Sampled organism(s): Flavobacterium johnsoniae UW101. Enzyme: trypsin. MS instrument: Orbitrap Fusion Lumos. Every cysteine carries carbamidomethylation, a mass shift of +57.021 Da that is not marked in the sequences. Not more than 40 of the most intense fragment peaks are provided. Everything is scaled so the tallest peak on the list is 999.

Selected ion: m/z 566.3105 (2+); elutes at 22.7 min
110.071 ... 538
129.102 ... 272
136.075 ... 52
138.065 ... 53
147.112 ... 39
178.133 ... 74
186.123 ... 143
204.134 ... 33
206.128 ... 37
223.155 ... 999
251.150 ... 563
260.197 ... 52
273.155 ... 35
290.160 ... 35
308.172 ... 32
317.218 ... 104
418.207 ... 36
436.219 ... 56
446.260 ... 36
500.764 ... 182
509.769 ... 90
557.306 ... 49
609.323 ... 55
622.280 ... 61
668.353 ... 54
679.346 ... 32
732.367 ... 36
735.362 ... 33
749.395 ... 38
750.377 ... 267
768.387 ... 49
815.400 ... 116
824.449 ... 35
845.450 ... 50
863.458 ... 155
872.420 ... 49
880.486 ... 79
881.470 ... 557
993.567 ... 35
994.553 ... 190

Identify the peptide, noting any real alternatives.
HIGSKYQ(+0.98)GKL (0.99)

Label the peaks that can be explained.
110.071 immonium H
136.075 immonium Y
186.123 internal GK
223.155 a2
251.150 b2
260.197 y2
273.155 internal GSK
290.160 b3-18
308.172 b3
317.218 y3
436.219 internal GSKY
446.260 y4
500.764 b9(2+)
557.306 precursor-18(2+)
609.323 y5
668.353 b6-18
815.400 b7
824.449 y7
863.458 y8-18
872.420 b8
881.470 y8
994.553 y9